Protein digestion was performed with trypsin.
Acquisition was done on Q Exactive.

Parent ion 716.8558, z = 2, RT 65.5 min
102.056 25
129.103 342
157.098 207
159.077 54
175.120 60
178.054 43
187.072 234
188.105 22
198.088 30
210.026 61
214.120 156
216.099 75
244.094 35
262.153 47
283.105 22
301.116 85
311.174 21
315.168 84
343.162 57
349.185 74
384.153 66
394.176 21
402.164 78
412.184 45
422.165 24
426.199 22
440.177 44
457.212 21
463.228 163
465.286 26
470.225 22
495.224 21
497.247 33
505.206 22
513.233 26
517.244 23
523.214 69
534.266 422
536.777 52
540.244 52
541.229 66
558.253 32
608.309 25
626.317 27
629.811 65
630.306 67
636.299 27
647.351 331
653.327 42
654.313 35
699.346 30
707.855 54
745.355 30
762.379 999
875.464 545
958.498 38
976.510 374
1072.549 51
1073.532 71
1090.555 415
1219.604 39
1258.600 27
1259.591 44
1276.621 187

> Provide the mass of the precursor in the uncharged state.
Result 1431.697 Da; calc: (m/z − 1.00728) × 2.

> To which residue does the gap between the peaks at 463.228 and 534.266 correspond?
Observed difference: 71.038. Matching residue: alanine (A). Residue mass: 71.037.

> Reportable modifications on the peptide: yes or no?
Modifications to report: none.

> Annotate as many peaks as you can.
immonium E 102.056
a(2)+ 129.103
b(2)+ 157.098
int(GE-CO) 159.077
y(1)+ 175.120
int(GE) 187.072
int(NT-CO) 188.105
int(NT-H2O) 198.088
b(3)+ 214.120
int(NT) 216.099
int(EN) 244.094
y(2)+ 262.153
int(GEN-H2O) 283.105
int(GEN) 301.116
a(4)+ 315.168
b(4)+ 343.162
y(3)+ 349.185
int(GENT) 402.164
b(5)-NH3+ 440.177
y(4)+ 463.228
y(5)-NH3+ 517.244
y(5)+ 534.266
y(10)-H2O++ 536.777
b(6)-H2O+ 540.244
b(6)-NH3+ 541.229
b(6)+ 558.253
y(12)-H2O++ 629.811
y(12)-NH3++ 630.306
y(6)+ 647.351
b(7)-H2O+ 653.327
b(7)-NH3+ 654.313
precursor-H2O++ 707.855
y(7)-NH3+ 745.355
y(7)+ 762.379
y(8)+ 875.464
y(9)-H2O+ 958.498
y(9)+ 976.510
y(10)-H2O+ 1072.549
y(10)-NH3+ 1073.532
y(10)+ 1090.555
y(11)+ 1219.604
b(13)+ 1258.600
y(12)-NH3+ 1259.591
y(12)+ 1276.621

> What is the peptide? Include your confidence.
1) GVGENTIDIANSSR [99%]

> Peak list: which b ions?
b2, b3, b4, b6 and b13.

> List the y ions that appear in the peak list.
y1, y2, y3, y4, y5, y6, y7, y8, y9, y10, y11 and y12.